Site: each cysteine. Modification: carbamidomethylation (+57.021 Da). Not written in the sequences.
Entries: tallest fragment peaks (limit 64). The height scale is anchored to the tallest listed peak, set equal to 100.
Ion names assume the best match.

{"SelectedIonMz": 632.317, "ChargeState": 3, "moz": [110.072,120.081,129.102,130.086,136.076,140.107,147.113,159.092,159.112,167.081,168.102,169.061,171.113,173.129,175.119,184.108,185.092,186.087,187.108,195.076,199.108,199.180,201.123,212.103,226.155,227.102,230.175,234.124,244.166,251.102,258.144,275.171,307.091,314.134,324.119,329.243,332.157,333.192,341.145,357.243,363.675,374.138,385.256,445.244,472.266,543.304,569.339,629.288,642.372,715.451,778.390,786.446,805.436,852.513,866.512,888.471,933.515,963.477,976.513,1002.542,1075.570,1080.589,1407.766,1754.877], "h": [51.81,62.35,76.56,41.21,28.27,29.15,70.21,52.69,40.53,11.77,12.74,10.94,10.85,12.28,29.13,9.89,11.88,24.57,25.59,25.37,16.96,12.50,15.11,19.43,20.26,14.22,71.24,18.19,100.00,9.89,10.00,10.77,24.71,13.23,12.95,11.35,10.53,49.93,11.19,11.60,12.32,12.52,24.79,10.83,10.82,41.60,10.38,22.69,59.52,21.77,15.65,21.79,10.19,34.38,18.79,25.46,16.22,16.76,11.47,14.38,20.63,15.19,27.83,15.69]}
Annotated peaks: 147.113 (y1); 333.192 (y2); 715.451 (y6); 852.513 (y7); 1407.766 (y12); 212.103 (b2); 341.145 (b3); 129.102 (y1-H2O); 130.086 (y1-NH3); 195.076 (b2-NH3); 324.119 (b3-NH3); 184.108 (a2); 314.134 (internal-PTD); 374.138 (internal-PEM[Oxidation]); 110.072 (Imm-H); 159.092 (Imm-W)
ID: NPEM[Oxidation]PTDIEHGILVWK
P(correct): 0.90
Modified residues: oxidation on M4
Calculated mass: 1893.9295 Da
Matched intensity: 33%
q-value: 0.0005
Order not shown by the fragments: N1-P2, P5-E9, G11-V14

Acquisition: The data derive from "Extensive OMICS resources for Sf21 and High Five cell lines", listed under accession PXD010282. The study covers Spodoptera frugiperda and Trichoplusia ni. Sample details: strain: Sf21; material: cells; extract: tryptic peptides, high pH reversed-phase prefractionated; method: MaxQuant Andromeda peak list, HCD FTMS. The proteins underwent trypsin digestion. The software merged each recognised isotope cluster into one peak at charge 1.